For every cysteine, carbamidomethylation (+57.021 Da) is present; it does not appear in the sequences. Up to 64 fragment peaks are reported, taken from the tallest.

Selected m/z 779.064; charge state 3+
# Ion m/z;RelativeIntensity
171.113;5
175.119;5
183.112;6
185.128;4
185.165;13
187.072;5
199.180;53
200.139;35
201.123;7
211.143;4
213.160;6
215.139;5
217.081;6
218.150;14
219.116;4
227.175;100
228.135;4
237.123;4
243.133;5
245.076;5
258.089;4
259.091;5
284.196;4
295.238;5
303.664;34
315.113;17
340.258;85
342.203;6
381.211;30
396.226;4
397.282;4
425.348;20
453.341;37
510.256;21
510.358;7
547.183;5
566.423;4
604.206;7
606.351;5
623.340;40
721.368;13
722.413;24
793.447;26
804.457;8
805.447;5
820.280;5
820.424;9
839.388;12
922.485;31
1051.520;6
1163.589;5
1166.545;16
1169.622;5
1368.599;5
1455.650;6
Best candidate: LLLIIGPCSSDN[Deamidated]EEAVLEYAK
Reliability: 98%
Competing matches: none
Modified residues: deamidation on N12
Molecular formula: C103H167N23O36S
Matched intensity: 85%
Cleavages seen: 15 of 20
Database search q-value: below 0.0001
Assigned peaks:
ion	m/z
internal IG	171.11
internal VL-CO	185.17
a2	199.18
y2-H2O	200.14
y2-NH3	201.12
internal VL	213.16
internal LE-CO	215.14
internal N[Deamidated]E-CO	217.08
y2	218.15
b2	227.18
internal LE	243.13
internal N[Deamidated]E	245.08
internal PC	258.09
internal EE	259.09
internal IIG	284.20
y5-NH3++	303.66
internal GPC	315.11
b3	340.26
internal VLE	342.20
y3	381.21
internal LIIG	397.28
a4	425.35
b4	453.34
y4	510.26
internal PCSSD	547.18
b5	566.42
y5	623.34
y6	722.41
y7	793.45
y8	922.49
y9	1051.52
y10	1166.55
b11	1169.62
y12	1368.60
y13	1455.65

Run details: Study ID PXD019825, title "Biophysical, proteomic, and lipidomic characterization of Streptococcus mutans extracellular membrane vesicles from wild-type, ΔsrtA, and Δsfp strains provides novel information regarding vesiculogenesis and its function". Organism: Streptococcus mutans serotype C. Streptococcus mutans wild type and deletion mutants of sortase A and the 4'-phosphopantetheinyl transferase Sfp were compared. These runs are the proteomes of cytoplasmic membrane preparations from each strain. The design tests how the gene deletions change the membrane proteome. Sample details: material: cytoplasmic membrane; medium: Terleckyj defined medium; genotype: wild type. Proteins were subjected to digestion with trypsin. Analysis was carried out on Q Exactive HF.